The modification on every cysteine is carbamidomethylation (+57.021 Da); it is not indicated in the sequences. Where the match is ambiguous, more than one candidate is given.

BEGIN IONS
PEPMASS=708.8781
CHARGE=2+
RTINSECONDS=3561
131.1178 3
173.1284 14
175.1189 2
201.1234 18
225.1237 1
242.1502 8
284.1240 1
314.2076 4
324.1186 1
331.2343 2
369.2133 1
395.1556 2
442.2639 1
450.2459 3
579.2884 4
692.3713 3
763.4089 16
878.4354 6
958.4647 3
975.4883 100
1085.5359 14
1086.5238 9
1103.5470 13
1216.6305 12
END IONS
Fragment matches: 175.1189 -> y1; 450.2459 -> y3; 579.2884 -> y4; 692.3713 -> y5; 763.4089 -> y6; 878.4354 -> y7; 975.4883 -> y8; 1103.5470 -> y9; 1216.6305 -> y10; 201.1234 -> b2; 314.2076 -> b3; 442.2639 -> b4; 958.4647 -> y8-NH3; 1085.5359 -> y9-H2O; 1086.5238 -> y9-NH3; 173.1284 -> a2; 242.1502 -> int(IQ); 284.1240 -> int(PDA)
Matches:
1) TVIQPDALEFQR [high, 99%]
Modified residues: none
Chemical formula: C63H101N17O20
Mass error: +0.5 ppm
Explained intensity: 96%
Cleavages seen: 9 of 11
Neutral mass: 1415.742 Da
Specificity: one end was not made by the enzyme
Order not fixed by the main ion series: T1-V2, F10-Q11

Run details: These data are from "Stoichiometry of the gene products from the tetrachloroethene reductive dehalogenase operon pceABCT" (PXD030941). Protease used: trypsin. Measured on Orbitrap Exploris 480.